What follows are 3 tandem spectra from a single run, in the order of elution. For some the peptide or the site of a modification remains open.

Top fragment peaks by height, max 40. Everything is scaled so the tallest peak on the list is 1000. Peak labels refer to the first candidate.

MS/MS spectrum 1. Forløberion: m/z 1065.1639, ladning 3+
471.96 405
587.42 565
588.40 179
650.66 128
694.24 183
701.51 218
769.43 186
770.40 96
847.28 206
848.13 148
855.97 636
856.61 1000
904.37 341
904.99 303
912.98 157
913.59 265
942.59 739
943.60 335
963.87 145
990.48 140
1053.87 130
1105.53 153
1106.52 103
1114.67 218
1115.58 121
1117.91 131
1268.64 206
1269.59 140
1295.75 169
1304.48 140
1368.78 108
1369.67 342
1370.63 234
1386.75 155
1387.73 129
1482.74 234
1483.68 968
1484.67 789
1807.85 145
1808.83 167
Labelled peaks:
587.42,y3
701.51,y4
942.59,y7
471.96,y7^2+
1114.67,y9
650.66,y11^2+
1386.75,y12
694.24,y12^2+
855.97,y15^2+
912.98,y16^2+
963.87,y17^2+
990.48,b6
1105.53,b7
1268.64,b8
1369.67,b9
1483.68,b10
1807.85,b13
904.37,b13^2+
1304.48,b22^2+
1368.78,y12-18
943.60,y7 isotope
1106.52,b7 isotope
1115.58,y9 isotope
1269.59,b8 isotope
1370.63,b9 isotope
1387.73,y12 isotope
1484.67,b10 isotope
1808.83,b13 isotope
Candidate: (+229.16)-N(+0.98)DQDTWDYTNPNLSGQGDPGSNPNK(+229.16)
ID confidence: likely
Runners-up: (+229.16)-NDQ(+0.98)DTWDYTNPNLSGQGDPGSNPNK(+229.16) - long shot
Positional isomers that this scan does not fully resolve.

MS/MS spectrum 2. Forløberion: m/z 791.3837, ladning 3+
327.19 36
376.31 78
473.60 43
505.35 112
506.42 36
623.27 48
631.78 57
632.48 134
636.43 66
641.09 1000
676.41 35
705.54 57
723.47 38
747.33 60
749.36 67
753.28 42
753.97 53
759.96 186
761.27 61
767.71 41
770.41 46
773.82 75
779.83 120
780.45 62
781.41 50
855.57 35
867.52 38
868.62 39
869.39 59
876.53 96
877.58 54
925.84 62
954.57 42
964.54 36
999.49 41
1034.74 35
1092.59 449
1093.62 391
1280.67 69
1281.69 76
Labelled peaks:
376.31,y1
505.35,y2
636.43,y3
723.47,y4
780.45,y5
867.52,y6
954.57,y7
1280.67,y10
641.09,y10^2+
676.41,b4
747.33,b5
876.53,b6
1092.59,b8
506.42,y2 isotope
877.58,b6 isotope
1093.62,b8 isotope
Candidate: (+229.16)-IAFDAESEPNN(+0.98)SSGSMEK(+229.16)
ID confidence: toss-up
Runners-up: (+229.16)-IAFDAESEPN(+0.98)NSSGSMEK(+229.16) - toss-up
Positional isomers that this scan does not fully resolve.

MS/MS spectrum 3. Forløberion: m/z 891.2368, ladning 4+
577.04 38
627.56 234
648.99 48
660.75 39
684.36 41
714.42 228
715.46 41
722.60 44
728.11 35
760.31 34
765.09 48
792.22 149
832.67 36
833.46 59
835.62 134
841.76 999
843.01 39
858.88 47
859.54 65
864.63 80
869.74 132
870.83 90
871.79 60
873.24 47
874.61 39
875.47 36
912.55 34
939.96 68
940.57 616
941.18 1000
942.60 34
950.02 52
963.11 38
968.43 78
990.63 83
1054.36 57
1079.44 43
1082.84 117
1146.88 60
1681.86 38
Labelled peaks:
835.62,y12^2+
940.57,y14^2+
627.56,y14^3+
1054.36,y16^2+
1082.84,y17^2+
765.09,y18^3+
950.02,y24^3+
714.42,b4
1681.86,b14
841.76,b14^2+
832.67,b14-18^2+
715.46,b4 isotope
Candidate: (+229.16)-ENLQPQSSGVQGQVPISPEPLQRPEM(+15.99)LK(+229.16) selected as M+1
ID confidence: very likely
Runners-up: -

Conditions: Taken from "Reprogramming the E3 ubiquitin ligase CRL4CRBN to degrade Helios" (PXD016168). Species sampled: Homo sapiens. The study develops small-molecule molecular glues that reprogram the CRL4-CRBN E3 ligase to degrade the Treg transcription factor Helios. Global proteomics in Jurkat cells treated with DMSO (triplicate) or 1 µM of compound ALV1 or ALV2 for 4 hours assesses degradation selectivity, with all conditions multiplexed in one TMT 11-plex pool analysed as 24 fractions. Sample conditions: run type: fraction series; strain: Jurkat; material: cells; health: T-cell acute lymphoblastic leukemia cell line; time: 4 hours; tmt channels: vehicle (DMSO) x3, ALV1 1 µM, ALV2 1 µM; fraction: 10. The digestion used trypsin. Mass spectrometer: Orbitrap Fusion Lumos. Fragmentation method: CID. Fragments were measured at unit resolution, so match them within 0.5 m/z.